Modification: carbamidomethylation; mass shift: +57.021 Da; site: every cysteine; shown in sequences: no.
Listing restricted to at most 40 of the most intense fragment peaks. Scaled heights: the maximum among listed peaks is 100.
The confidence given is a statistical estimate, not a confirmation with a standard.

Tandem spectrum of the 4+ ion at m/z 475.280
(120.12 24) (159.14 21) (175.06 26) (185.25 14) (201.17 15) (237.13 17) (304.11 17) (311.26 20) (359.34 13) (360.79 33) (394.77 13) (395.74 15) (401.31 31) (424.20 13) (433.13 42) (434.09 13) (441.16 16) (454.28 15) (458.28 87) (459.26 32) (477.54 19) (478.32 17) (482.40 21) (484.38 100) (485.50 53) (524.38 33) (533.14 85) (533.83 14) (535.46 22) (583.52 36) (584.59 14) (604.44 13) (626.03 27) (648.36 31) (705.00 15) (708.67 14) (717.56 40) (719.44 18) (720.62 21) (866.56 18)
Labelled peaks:
175.06	y1 +R
484.38	y4 +PLV
583.52	y5 +V
720.62	y6 +H
360.79	y6(2+)
433.13	y8(2+) +GS
533.14	y10(2+) +LS
626.03	y12(2+) +SV
535.46	b6
648.36	b7 +L
584.59	y5 iso1
Proposed peptides:
1. GAHVIGLSVLSGSHVPLVR | almost certain, 99%
Modifications: none
Molecular formula: C85H144N26O23
Explained intensity: 40%
Bond coverage: 8 of 18
Source protein: Protein meaA (KEC54_01200, A0AAX3WFR7)
Order not fixed by the main ion series: G1-G6, S8-V9, L10-S11, G12-S13, P16-V18

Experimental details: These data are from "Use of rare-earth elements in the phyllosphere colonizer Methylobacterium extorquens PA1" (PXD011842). Material from Methylorubrum extorquens PA1 was analysed. Sample conditions: strain: PA1; material: bacterial cells. Enzyme: trypsin. Precursors were fragmented using HCD; instrument: Orbitrap Fusion. The fragment scans are low resolution (about ±0.5 m/z).